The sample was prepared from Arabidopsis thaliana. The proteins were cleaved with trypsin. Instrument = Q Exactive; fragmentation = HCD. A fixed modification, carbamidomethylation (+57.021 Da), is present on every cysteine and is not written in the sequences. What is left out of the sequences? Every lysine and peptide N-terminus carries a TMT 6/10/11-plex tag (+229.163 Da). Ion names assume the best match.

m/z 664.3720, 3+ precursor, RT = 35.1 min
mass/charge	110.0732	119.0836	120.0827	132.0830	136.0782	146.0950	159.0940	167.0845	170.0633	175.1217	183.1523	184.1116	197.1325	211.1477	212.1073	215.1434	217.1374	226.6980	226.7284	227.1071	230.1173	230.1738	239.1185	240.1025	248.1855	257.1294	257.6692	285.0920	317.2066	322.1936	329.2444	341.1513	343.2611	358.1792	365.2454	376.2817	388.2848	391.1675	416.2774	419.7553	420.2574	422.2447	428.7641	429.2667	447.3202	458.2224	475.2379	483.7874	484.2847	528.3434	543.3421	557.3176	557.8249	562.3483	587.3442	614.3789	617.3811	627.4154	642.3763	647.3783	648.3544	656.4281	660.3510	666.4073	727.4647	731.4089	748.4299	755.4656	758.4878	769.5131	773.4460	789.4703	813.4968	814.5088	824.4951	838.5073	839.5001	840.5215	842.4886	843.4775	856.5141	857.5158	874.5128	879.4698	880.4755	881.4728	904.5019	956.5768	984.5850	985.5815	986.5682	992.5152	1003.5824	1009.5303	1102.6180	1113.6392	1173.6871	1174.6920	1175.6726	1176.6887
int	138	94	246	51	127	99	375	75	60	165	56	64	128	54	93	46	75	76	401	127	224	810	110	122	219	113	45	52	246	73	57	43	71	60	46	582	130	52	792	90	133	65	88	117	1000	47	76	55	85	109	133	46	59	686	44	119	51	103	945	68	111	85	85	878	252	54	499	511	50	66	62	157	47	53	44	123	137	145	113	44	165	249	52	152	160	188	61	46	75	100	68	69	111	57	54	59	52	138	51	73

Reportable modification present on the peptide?
No.

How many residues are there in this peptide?
Peptide length = 13 residues.

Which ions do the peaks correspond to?
159.0940 -> imm(W) | 230.1738 -> tag ion | 317.2066 -> b1+ | 358.1792 -> int(TQQ) | 376.2817 -> y1+ | 388.2848 -> a2+ | 416.2774 -> b2+ | 447.3202 -> y2+ | 562.3483 -> y3+ | 614.3789 -> a4+ | 642.3763 -> b4+ | 727.4647 -> a5+ | 731.4089 -> y4-NH3+ | 748.4299 -> y4+ | 755.4656 -> b5+ | 838.5073 -> b6-H2O+ | 856.5141 -> b6+ | 879.4698 -> y5+ | 880.4755 -> y5+ isotope

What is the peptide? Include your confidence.
1. SVPELTQQMWDAK: 99%

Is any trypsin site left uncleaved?
None were missed.

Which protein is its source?
Tubulin beta-4 chain (TUBB4, P24636), residues 285 to 297 (other genes whose proteins hold it: 3).